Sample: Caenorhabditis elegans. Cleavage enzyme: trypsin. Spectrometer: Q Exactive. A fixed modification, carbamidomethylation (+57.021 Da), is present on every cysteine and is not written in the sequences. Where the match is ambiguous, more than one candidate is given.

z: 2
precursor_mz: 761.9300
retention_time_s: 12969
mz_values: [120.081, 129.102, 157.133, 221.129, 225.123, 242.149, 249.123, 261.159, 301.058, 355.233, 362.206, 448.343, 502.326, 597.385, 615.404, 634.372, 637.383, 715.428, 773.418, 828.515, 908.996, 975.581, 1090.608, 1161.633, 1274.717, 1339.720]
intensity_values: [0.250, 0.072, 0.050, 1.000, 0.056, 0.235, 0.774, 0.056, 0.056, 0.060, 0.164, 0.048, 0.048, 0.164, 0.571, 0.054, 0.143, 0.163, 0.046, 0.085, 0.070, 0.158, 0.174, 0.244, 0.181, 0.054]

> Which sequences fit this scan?
TFLADFLVNLLEK
Reliability: 99%
Next best: none in contention

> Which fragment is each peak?
120.081: immonium F; 129.102: y1-H2O; 221.129: a2; 249.123: b2; 261.159: FL internal; 362.206: b3; 502.326: y4; 715.428: y6; 828.515: y7; 975.581: y8; 1090.608: y9; 1161.633: y10; 1274.717: y11